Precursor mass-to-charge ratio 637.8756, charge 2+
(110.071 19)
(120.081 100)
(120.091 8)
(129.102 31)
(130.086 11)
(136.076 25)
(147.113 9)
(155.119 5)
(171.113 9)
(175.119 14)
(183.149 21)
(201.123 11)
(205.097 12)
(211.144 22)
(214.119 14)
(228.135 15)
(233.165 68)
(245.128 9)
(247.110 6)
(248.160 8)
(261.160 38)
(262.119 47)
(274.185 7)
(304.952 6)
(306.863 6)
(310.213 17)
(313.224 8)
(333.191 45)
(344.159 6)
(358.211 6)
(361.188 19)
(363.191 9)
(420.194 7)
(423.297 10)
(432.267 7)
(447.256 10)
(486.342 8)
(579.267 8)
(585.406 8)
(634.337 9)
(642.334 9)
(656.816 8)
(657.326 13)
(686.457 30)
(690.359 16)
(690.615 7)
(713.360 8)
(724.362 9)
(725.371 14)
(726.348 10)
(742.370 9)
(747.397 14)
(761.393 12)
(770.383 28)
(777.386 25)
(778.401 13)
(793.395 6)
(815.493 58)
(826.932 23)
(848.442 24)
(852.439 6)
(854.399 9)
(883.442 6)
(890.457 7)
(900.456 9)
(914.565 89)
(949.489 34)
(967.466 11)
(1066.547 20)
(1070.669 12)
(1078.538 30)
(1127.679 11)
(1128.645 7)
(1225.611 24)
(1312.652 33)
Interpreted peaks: 175.119 = y(1) +R, 274.185 = y(2) +V, 486.342 = y(4) +LV, 585.406 = y(5) +V, 686.457 = y(6) +T, 815.493 = y(7) +E, 914.565 = y(8) +V, 1070.669 = y(10) +GV, 1127.679 = y(11) +G, 205.097 = b(2) +FG, 262.119 = b(3) +G, 361.188 = b(4) +V, 690.359 = b(7) +VET, 333.191 = a(4), 214.119 = internal-GGV, 120.081 = Imm-F
First choice: FGGVVETVLVVR [99%]
Modified residues: none
Chemical formula: C59H99N15O16
Intensity explained: 37%
Cleavages seen: 10 of 11
Cleavage: one end was not made by the enzyme

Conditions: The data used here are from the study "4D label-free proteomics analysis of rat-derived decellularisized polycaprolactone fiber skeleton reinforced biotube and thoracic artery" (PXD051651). The sample originates from Rattus norvegicus. Sample details: material: decellularized polycaprolactone fiber reinforced biotube. Proteolysis: trypsin. Setup: Orbitrap Fusion, HCD.